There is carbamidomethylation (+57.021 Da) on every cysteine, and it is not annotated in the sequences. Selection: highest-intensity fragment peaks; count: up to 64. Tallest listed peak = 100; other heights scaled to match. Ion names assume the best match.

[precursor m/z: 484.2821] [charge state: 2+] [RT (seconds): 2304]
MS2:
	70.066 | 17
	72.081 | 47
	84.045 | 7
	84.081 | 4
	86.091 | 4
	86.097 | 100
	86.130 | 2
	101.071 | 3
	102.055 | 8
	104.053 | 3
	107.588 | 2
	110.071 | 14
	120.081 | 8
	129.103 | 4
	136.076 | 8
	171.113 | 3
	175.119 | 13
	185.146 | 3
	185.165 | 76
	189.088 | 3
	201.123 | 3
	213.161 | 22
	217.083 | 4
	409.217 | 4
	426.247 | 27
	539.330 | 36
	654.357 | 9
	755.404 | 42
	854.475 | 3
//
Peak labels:
mz,ion
175.12,y1 +R
426.25,y4 +PGP
539.33,y5 +L
654.36,y6 +D
755.40,y7 +T
854.48,y8 +V
213.16,b2 +LV
409.22,y4-NH3
185.17,a2
189.09,TD-CO internal
201.12,VT internal
217.08,TD internal
70.07,immonium P
72.08,immonium V
86.10,immonium L/I
Putative peptide: LVTDLPGPR
Estimated confidence: firm
PTMs: none; Chemical formula: C43H74N12O13; Precursor error: -0.2 ppm; Intensity explained: 85%; Observed mass: 966.550 Da

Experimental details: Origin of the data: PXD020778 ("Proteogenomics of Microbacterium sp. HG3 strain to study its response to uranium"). Origin (species): Microbacterium sp. Enzyme used for proteolysis: trypsin. Run on Q Exactive HF.